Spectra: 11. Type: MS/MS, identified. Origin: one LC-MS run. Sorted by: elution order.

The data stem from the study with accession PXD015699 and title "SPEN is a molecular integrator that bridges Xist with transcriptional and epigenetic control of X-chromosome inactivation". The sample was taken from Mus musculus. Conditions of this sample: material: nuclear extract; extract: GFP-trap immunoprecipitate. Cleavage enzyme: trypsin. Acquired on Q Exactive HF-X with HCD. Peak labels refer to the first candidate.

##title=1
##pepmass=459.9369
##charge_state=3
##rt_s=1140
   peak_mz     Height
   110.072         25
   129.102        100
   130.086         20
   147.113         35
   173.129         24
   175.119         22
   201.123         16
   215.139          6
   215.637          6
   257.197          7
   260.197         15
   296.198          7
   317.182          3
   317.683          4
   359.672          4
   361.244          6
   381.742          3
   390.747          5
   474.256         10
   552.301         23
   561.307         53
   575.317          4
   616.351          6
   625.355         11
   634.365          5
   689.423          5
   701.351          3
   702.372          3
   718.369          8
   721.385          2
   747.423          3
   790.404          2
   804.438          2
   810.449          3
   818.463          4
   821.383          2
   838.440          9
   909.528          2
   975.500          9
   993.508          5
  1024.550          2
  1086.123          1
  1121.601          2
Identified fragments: immonium H at 110.072, b2^2+ at 129.102, y1-NH3 at 130.086, y1 at 147.113, b2 at 257.197, y6^2+ at 390.747, y9-H2O^2+ at 552.301, y9^2+ at 561.307, b10^2+ at 616.351, y10^2+ at 625.355, y7 at 909.528, y8 at 1024.550, y9 at 1121.601
Match: KKPDELRNLHK
Confidence in the match: confident, 98%
Modifications: none; Matched intensity: 60%; Bonds covered: 6 of 10; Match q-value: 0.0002; Observed mass: 1376.789 Da; Order not shown by the fragments: L6-H10

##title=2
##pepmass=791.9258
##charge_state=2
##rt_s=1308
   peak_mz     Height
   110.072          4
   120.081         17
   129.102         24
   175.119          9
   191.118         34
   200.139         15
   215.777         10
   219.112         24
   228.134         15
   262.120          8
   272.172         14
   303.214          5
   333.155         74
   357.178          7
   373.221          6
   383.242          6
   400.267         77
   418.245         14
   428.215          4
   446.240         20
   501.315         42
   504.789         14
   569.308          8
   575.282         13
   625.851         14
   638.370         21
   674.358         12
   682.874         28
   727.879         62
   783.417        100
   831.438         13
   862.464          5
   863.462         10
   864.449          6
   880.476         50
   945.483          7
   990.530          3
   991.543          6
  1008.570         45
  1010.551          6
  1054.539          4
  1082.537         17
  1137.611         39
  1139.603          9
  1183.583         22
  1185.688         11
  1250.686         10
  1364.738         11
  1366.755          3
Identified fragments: immonium H at 110.072, immonium F at 120.081, y1-H2O at 129.102, a2 at 191.118, int. NL-CO at 200.139, b2 at 219.112, int. NL at 228.134, int. FN at 262.120, y2 at 303.214, b3 at 333.155, int. NLE at 357.178, y3-NH3 at 383.242, y3 at 400.267, a4 at 418.245, b4 at 446.240, y4 at 501.315, y8^2+ at 504.789, y9^2+ at 569.308, b5 at 575.282, y10^2+ at 625.851, y5 at 638.370, y11-NH3^2+ at 674.358, y11^2+ at 682.874, prec-NH3^2+ at 783.417, b7 at 831.438, y7-H2O at 862.464, y7 at 880.476, b8 at 945.483, y8-NH3 at 991.543, y8 at 1008.570, a9 at 1054.539, b9 at 1082.537, y9 at 1137.611, b10 at 1183.583, y10 at 1250.686, y11 at 1364.738
Match: AFNLEKQNHTPRK
Confidence in the match: confident, 99%
Modifications: none; Matched intensity: 84%; Bonds covered: 10 of 12; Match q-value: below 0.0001; Observed mass: 1581.837 Da; Order not shown by the fragments: A1-F2, R12-K13

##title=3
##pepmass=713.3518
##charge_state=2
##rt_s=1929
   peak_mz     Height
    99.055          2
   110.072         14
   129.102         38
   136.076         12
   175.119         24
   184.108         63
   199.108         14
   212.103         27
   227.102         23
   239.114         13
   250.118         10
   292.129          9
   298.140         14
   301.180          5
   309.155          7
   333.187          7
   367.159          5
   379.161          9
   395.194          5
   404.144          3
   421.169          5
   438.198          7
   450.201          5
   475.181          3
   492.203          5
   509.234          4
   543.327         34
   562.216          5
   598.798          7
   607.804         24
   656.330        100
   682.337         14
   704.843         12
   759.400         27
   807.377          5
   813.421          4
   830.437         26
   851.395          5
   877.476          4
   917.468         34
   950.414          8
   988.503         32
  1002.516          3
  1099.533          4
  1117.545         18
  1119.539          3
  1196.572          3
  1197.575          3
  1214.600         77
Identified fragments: y1 at 175.119, a2 at 184.108, int. PE-CO at 199.108, b2 at 212.103, int. PE at 227.102, b3-NH3 at 292.129, int. PEA at 298.140, b3 at 309.155, y3 at 333.187, int. PPEA at 395.194, b4-NH3 at 421.169, b4 at 438.198, b5 at 509.234, y5 at 543.327, y12-H2O^2+ at 598.798, y12^2+ at 607.804, y13^2+ at 656.330, prec-NH3^2+ at 704.843, y7 at 759.400, y8 at 830.437, y9 at 917.468, y10 at 988.503, y11-H2O at 1099.533, y11 at 1117.545, y12-NH3 at 1197.575, y12 at 1214.600
Match: NPPEASASEPIASR
Confidence in the match: confident, 99%
Modifications: none; Matched intensity: 77%; Bonds covered: 10 of 13; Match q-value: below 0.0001; Observed mass: 1424.689 Da; Order not shown by the fragments: S8-E9, P10-I11, A12-S13

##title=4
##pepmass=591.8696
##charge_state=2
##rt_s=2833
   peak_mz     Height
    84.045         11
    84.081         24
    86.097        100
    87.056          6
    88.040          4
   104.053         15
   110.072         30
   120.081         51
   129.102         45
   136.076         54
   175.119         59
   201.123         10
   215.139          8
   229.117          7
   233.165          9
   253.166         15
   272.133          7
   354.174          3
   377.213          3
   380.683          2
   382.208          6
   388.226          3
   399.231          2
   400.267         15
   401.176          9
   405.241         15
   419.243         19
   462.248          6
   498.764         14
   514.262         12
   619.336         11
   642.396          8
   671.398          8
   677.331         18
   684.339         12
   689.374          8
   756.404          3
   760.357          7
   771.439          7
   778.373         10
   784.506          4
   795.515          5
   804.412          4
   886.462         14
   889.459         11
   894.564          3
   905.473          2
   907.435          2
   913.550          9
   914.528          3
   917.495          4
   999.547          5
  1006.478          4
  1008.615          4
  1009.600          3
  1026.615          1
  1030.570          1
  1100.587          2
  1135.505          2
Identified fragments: immonium E-H2O at 84.045, immonium L/I at 86.097, immonium N at 87.056, y1 at 175.119, b2-NH3 at 253.166, y2-NH3 at 272.133, b3-NH3 at 382.208, y3 at 388.226, b3 at 399.231, y7 at 784.506, b7 at 795.515, b8 at 894.564, y8 at 913.550, b9 at 1008.615
Match: LRELIGIVNR
Confidence in the match: confident, 99%
Modifications: none; Matched intensity: 32%; Bonds covered: 5 of 9; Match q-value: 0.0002; Observed mass: 1181.725 Da; Order not shown by the fragments: L1-R2, L4-I7

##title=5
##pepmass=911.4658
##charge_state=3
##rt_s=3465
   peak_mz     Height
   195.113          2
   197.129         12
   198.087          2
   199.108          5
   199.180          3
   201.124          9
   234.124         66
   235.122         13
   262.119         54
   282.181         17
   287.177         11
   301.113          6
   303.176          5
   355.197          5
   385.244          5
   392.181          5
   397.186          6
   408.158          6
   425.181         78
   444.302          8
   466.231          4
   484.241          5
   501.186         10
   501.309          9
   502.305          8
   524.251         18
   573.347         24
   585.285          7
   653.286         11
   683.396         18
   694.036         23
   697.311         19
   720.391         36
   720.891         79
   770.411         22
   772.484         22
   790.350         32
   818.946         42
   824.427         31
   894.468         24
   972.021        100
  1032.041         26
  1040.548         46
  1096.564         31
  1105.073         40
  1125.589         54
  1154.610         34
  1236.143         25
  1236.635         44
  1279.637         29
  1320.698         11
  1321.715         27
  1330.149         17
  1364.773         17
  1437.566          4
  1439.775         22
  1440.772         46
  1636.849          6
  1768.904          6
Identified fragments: int. TP at 199.108, a2 at 234.124, b2 at 262.119, y4^2+ at 287.177, int. YVE at 392.181, a3 at 397.186, b3-NH3 at 408.158, b3 at 425.181, y3 at 444.302, b4 at 524.251, y4 at 573.347, b5 at 653.286, y6-NH3 at 770.411, b6 at 790.350, y20^3+ at 824.427, y16^2+ at 972.021, y17-NH3^2+ at 1032.041, y17^2+ at 1040.548, y18-NH3^2+ at 1096.564, y18^2+ at 1105.073, y19^2+ at 1154.610, y20^2+ at 1236.143, y20^2+ iso1 at 1236.635, b21^2+ at 1279.637
Match: NFYVEHPEVARLTPYEVDELRR
Confidence in the match: probable, 90%
Modifications: none; Matched intensity: 56%; Bonds covered: 8 of 21; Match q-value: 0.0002; Observed mass: 2731.376 Da; Order not shown by the fragments: N1-F2, P7-D18, L20-R21

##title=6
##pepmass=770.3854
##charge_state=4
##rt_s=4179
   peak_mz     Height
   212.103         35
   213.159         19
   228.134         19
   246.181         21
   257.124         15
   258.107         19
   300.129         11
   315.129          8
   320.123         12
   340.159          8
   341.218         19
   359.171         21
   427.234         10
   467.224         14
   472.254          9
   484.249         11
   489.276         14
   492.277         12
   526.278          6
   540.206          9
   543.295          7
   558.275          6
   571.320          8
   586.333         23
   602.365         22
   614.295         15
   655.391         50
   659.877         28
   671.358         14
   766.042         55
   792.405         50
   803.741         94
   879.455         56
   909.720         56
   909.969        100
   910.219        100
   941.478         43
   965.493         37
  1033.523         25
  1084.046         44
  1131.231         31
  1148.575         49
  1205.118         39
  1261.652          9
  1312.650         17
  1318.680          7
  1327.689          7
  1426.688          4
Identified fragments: int. AGQ at 257.124, b3 at 258.107, int. GQN at 300.129, b4 at 315.129, int. NLL at 341.218, y4-NH3 at 472.254, y4 at 489.276, y8^2+ at 492.277, b6-NH3 at 540.206, y5 at 602.365, y20^3+ at 766.042, y21^3+ at 803.741, y23^3+ at 879.455, y18^2+ at 1033.523, y19^2+ at 1084.046, y20^2+ at 1148.575, y21^2+ at 1205.118, y22^2+ at 1261.652, y23^2+ at 1318.680
Match: GEAGQNLLETMAHDRLSQSGHMLLNLSR
Confidence in the match: probable, 90%
Modifications: none; Matched intensity: 40%; Bonds covered: 11 of 27; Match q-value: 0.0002; Observed mass: 3077.512 Da; Order not shown by the fragments: G1-A3, M11-G20, H21-L23, N25-R28

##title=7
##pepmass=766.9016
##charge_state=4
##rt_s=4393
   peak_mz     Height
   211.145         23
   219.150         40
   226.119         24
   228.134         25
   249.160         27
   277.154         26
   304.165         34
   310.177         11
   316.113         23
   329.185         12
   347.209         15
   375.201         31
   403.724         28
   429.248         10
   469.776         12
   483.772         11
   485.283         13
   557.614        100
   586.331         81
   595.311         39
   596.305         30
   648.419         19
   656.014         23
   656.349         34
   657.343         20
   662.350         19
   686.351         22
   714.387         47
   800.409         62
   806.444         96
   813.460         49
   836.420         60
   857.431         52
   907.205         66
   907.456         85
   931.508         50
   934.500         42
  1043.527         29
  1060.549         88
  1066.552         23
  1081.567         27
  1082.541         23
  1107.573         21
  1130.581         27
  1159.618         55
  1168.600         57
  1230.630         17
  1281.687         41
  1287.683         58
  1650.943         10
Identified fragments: int. GAP at 226.119, y2 at 310.177, int. VFQ at 375.201, y7^2+ at 403.724, b9^2+ at 483.772, b14^3+ at 557.614, b15^3+ at 595.311, y5 at 596.305, int. PLEVFQ at 714.387, y7 at 806.444, y9 at 934.500, y10 at 1081.567, y11 at 1168.600, y12 at 1281.687
Match: RGEGKPLEVFQYEHILSFGAPLANTYK
Confidence in the match: probable, 90%
Modifications: none; Matched intensity: 32%; Bonds covered: 9 of 26; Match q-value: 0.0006; Observed mass: 3063.577 Da; Order not shown by the fragments: R1-V9, F10-H14, G19-A20, P21-L22, A23-T25, Y26-K27

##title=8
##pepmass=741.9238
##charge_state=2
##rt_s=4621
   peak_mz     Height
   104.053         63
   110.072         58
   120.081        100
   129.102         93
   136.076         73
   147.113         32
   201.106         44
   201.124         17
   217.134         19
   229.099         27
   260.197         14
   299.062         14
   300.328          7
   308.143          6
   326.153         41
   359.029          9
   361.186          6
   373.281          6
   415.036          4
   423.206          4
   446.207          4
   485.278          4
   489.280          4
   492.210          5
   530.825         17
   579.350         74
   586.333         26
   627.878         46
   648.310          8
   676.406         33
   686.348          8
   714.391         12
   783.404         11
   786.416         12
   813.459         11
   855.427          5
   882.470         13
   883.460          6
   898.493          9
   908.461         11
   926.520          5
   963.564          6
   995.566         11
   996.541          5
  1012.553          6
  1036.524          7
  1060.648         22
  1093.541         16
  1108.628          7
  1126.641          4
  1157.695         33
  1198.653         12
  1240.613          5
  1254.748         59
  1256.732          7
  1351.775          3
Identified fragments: immonium M at 104.053, immonium F at 120.081, y1-H2O at 129.102, y1 at 147.113, a2 at 201.106, int. TV at 201.124, b2 at 229.099, y2 at 260.197, b3-H2O at 308.143, b3 at 326.153, y3 at 373.281, b4 at 423.206, y10^2+ at 530.825, y11^2+ at 579.350, y12^2+ at 627.878, y13^2+ at 676.406, y10 at 1060.648, y11 at 1157.695, y12 at 1254.748
Match: MPPPPGFSTVVLLK
Confidence in the match: confident, 99%
Modifications: none; Matched intensity: 63%; Bonds covered: 7 of 13; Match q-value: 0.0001; Observed mass: 1481.833 Da; Order not shown by the fragments: P5-V11

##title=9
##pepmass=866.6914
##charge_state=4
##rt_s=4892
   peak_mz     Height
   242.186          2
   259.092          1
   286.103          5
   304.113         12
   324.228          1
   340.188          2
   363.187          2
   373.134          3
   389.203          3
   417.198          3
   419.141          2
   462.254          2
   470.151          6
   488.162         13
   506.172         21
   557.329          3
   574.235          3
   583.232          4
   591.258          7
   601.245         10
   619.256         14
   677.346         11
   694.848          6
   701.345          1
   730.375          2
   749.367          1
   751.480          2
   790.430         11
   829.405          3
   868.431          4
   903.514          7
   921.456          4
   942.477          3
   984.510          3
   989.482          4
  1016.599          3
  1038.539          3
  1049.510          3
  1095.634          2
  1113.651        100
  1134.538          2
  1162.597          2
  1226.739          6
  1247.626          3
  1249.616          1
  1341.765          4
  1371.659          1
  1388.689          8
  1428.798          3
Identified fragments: b2 at 242.186, y7-NH3^2+ at 417.198, y12^2+ at 694.848, y6 at 749.367, y8 at 921.456, b17^2+ at 1038.539, y9 at 1049.510, b9 at 1134.538, y10 at 1162.597, b10 at 1247.626, y12-NH3 at 1371.659, y12 at 1388.689
Match: IKWDEYGEIIKPEDFLVPELQATEEEKSK
Confidence in the match: probable, 90%
Modifications: none; Matched intensity: 12%; Bonds covered: 8 of 28; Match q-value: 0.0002; Observed mass: 3462.736 Da; Order not shown by the fragments: I1-K2, W3-I9, K11-V17, P18-E19, A22-T23, E24-K29
Probably co-isolated: SDTSDIPLLLSQVESK, charge 2, m/z 866.45; its peaks: b3 at 304.113, y3 at 363.187, y4 at 462.254, b5 at 506.172, b6 at 619.256, y6 at 677.346, y7 at 790.430, y8 at 903.514, b9 at 942.477, y9 at 1016.599, y10 at 1113.651, y11 at 1226.739, y12 at 1341.765, y13 at 1428.798

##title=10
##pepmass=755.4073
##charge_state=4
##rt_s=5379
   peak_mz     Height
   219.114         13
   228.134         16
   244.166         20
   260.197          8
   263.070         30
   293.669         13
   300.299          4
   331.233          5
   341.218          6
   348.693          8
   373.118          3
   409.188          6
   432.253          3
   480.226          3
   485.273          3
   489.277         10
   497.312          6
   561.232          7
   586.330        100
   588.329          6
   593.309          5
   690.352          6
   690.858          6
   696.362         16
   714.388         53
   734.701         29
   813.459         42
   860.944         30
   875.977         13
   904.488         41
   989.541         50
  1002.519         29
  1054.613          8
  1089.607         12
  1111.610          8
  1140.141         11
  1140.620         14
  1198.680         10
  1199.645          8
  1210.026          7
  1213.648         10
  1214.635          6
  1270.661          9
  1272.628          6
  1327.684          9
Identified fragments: b2 at 219.114, int. GLG at 228.134, y2 at 244.166, int. IGLG at 341.218, int. NFF at 409.188, b5 at 593.309, y15^2+ at 875.977, y16^2+ at 904.488, y18^2+ at 989.541, y20^2+ at 1089.607, y22^2+ at 1213.648
Match: FAINFFTSIGLGGLTDELREHLKNTPK
Confidence in the match: probable, 90%
Modifications: none; Matched intensity: 27%; Bonds covered: 7 of 26; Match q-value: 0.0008; Observed mass: 3017.600 Da; Order not shown by the fragments: F1-A2, I3-F5, F6-T7, S8-I9, G10-L11, G13-T25, P26-K27

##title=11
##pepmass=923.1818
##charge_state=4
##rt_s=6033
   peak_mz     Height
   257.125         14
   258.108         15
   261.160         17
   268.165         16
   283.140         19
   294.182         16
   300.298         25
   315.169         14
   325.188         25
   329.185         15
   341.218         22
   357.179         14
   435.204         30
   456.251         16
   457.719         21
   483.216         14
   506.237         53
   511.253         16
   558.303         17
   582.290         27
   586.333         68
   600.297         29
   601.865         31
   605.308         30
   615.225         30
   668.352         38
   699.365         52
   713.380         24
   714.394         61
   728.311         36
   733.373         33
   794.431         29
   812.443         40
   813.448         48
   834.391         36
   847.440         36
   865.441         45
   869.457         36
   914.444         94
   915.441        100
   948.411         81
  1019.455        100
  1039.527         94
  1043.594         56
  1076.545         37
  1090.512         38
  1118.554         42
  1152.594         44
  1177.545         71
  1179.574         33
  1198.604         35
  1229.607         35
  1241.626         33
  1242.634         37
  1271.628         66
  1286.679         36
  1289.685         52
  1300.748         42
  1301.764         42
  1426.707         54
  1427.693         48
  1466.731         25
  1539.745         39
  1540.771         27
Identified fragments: int. AAN at 257.125, int. LGP at 268.165, b4-H2O at 283.140, int. AVLG at 341.218, y3 at 435.204, y4 at 506.237, b6-H2O at 511.253, b7-H2O at 582.290, b7 at 600.297, y5 at 605.308, b8 at 699.365, b9-H2O at 794.431, b9 at 812.443, y7 at 834.391, b10 at 869.457, y8 at 948.411, y9 at 1019.455, y10 at 1090.512, y11 at 1177.545, b16 at 1539.745
Match: VSGGLDAVLGPSDEELLASLDESEESAANNDVAMER
Confidence in the match: probable, 90%
Modifications: none; Matched intensity: 31%; Bonds covered: 13 of 35; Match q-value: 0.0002; Observed mass: 3688.698 Da; Order not shown by the fragments: V1-A7, P11-L16, L17-E25, N30-D31, M34-R36